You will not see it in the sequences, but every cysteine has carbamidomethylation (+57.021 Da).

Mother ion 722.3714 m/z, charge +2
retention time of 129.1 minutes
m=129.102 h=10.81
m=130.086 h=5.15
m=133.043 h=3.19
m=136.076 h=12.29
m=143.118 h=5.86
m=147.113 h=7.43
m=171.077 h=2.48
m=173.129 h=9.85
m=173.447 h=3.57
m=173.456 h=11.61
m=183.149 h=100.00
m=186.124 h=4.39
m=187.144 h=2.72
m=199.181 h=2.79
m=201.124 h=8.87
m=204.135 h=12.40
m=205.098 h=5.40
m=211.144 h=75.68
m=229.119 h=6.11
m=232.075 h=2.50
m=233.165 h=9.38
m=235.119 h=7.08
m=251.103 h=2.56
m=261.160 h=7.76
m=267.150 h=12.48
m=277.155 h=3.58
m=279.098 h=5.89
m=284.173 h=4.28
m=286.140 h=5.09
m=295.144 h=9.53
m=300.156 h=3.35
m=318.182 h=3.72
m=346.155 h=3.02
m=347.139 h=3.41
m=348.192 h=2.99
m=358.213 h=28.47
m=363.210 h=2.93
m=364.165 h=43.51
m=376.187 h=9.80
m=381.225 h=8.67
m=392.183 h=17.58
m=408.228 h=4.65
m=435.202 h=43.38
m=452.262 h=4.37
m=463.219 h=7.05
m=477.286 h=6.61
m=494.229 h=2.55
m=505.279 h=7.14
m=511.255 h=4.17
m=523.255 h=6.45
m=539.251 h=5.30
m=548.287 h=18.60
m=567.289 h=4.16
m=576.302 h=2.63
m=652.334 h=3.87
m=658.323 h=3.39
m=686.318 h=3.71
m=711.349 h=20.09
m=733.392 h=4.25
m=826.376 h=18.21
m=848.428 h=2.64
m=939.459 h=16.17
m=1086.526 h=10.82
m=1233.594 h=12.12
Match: PLFFLDYLACGK, 50%; else PLFFLDYIACGK, 50%
Mass alone cannot separate the I and L versions.
Measured neutral mass: 1442.728 Da
What each peak is, taking the likeliest candidate: y1-H2O 129.102, y1-NH3 130.086, imm(C(cam)) 133.043, imm(Y) 136.076, y1 147.113, a2 183.149, y2-H2O 186.124, int. LD-CO 201.124, y2 204.135, b2 211.144, int. LD 229.119, int. AC 232.075, int. LF-CO 233.165, int. DY-CO 251.103, int. LF 261.160, int. FF-CO 267.150, int. YL 277.155, int. DY 279.098, int. FF 295.144, y3-H2O 346.155, y3-NH3 347.139, int. YLA 348.192, b3 358.213, y3 364.165, int. FLD 376.187, int. LDY 392.183, int. LFF 408.228, y4 435.202, int. DYLA 463.219, a4 477.286, b4 505.279, int. FFLD 523.255, int. FLDY 539.251, y5 548.287, y6 711.349, b6 733.392, y7 826.376, y8 939.459, y9 1086.526, y10 1233.594

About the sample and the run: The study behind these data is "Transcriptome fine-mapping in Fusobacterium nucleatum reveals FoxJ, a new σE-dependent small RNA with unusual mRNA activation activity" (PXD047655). Material from Fusobacterium nucleatum subsp. nucleatum ATCC 23726 was analysed. Experimental condition: strain: ATCC 23726; material: cells; genome: NZ_CP028109.1. Proteins were subjected to digestion with trypsin. These are HCD spectra acquired on Orbitrap Fusion.